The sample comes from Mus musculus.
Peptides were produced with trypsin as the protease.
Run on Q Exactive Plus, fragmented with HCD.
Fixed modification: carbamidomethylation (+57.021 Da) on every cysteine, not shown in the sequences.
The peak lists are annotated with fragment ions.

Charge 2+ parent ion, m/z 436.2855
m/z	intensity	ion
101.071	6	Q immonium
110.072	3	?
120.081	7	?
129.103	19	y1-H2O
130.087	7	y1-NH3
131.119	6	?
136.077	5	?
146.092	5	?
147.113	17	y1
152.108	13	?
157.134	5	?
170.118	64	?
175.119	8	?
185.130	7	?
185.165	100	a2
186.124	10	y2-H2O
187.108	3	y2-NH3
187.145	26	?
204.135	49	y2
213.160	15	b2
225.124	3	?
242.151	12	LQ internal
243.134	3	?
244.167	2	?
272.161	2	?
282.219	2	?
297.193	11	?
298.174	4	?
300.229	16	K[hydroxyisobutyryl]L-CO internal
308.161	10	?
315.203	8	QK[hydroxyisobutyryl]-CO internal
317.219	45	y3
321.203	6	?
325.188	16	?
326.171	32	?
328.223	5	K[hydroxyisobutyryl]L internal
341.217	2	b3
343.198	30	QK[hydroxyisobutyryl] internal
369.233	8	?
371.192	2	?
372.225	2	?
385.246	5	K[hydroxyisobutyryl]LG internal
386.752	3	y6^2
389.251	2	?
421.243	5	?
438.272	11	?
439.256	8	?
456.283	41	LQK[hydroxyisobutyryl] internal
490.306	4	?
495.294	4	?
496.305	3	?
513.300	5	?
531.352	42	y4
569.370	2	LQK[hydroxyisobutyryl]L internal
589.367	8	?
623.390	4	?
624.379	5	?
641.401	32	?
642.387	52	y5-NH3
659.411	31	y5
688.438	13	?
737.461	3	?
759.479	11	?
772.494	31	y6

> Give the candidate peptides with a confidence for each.
VLQK[hydroxyisobutyryl]LGK
Est. probability: 90%

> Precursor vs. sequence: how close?
Calc. m/z 436.2842, error +3.0 ppm.